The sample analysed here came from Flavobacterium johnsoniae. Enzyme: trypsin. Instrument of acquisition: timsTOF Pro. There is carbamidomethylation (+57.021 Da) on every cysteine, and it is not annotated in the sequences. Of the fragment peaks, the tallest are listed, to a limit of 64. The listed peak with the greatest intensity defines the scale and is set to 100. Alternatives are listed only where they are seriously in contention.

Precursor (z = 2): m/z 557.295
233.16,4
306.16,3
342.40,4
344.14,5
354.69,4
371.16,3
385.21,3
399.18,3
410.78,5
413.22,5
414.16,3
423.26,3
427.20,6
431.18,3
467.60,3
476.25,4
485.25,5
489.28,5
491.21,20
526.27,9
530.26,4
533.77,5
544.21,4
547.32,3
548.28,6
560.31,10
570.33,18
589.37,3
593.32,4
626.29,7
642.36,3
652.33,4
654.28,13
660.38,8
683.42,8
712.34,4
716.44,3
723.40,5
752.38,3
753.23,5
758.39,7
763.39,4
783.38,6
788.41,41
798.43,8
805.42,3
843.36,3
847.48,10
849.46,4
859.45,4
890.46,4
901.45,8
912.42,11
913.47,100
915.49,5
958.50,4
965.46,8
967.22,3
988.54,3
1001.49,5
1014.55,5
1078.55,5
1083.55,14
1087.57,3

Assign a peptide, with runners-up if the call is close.
TVDDIFYIK 99%

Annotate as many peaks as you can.
423.26 is y3 | 431.18 is b4 | 491.21 is int(DDIF) | 570.33 is y4 | 683.42 is y5 | 798.43 is y6 | 913.47 is y7

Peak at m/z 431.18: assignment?
m/z 431.18 is labelled b4, which refers to the first 4 residues (TVDD), charge 1+.